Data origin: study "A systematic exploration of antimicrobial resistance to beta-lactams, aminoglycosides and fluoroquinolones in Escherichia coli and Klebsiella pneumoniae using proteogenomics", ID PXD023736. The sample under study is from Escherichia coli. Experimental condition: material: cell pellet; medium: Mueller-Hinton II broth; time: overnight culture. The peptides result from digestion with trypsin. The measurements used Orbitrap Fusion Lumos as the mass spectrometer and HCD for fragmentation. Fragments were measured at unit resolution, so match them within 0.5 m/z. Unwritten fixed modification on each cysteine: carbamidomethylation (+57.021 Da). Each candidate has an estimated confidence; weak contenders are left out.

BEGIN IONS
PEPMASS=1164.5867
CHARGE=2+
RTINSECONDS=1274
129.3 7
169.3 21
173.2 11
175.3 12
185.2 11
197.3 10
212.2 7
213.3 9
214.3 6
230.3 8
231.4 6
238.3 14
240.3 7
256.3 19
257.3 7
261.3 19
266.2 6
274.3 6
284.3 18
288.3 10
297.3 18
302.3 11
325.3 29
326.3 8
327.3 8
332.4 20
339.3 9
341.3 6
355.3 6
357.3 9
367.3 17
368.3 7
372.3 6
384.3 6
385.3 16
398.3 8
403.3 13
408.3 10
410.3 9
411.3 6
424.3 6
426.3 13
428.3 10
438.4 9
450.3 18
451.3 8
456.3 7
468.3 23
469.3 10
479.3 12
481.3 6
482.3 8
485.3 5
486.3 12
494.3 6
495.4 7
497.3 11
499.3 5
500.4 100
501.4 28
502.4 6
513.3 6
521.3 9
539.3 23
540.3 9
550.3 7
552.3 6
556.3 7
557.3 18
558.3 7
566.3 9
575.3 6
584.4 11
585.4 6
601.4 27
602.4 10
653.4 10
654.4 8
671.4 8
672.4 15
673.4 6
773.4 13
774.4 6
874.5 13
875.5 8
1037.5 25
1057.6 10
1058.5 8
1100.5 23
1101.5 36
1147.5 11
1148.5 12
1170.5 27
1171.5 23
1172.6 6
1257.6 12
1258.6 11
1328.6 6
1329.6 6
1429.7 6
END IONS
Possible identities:
* ETATTAPVQTASPAQTTATPAAGGK (prob. 0.99)
Modifications: none
Formula: C97H162N28O38
Monoisotopic mass: 2327.1605 Da
Precursor error: -0.7 ppm
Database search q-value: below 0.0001
Observed mass: 2327.159 Da
Matched peaks:
* 261.3 = y(3)+
* 274.3 = a(3)+
* 302.3 = b(3)+
* 332.4 = y(4)+
* 385.3 = y(5)-H2O+ or b(4)-H2O+
* 403.3 = y(5)+ or b(4)+
* 482.3 = y(6)-H2O+
* 486.3 = b(5)-H2O+
* 500.4 = y(6)+
* 501.4 = y(6)+ isotope
* 557.3 = b(6)-H2O+
* 575.3 = b(6)+
* 584.4 = y(7)-NH3+
* 585.4 = y(7)-NH3+ isotope
* 601.4 = y(7)+
* 602.4 = y(7)+ isotope
* 672.4 = b(7)+ or y(8)+
* 773.4 = y(9)+
* 774.4 = y(9)+ isotope
* 874.5 = y(10)+
* 875.5 = y(10)+ isotope
* 1170.5 = y(13)+
* 1171.5 = y(13)+ isotope
* 1257.6 = y(14)+
* 1258.6 = y(14)+ isotope
* 1328.6 = y(15)+
* 1329.6 = y(15)+ isotope
* 1429.7 = y(16)+